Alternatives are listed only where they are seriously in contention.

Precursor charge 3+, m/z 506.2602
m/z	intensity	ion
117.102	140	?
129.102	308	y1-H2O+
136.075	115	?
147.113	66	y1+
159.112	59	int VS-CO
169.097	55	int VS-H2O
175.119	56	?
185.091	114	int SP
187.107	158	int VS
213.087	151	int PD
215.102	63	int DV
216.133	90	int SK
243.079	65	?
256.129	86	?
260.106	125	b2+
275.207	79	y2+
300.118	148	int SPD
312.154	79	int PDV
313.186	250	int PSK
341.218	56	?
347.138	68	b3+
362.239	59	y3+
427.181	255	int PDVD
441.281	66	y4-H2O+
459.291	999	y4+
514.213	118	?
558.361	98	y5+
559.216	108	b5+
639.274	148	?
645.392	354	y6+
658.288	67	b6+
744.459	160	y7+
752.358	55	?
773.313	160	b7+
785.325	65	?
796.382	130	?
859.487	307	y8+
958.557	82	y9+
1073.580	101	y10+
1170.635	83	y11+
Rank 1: VC(+57.02)SPDVDVSVPSKK
Confidence in the match: 99%
Chemical formula: C64H109N17O23S
Precursor mass error: -1.0 ppm
Matched intensity: 82%
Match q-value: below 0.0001
From protein: Neuroblast differentiation-associated protein AHNAK (A0A913KUR9)
Species: Schistosoma mansoni

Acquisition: Species sampled: Schistosoma mansoni. The sample: material: esophageal fragment of adult worm; time: adult, 45 days after mouse infection. The digest was prepared with trypsin. MS/MS acquired on Q Exactive HF.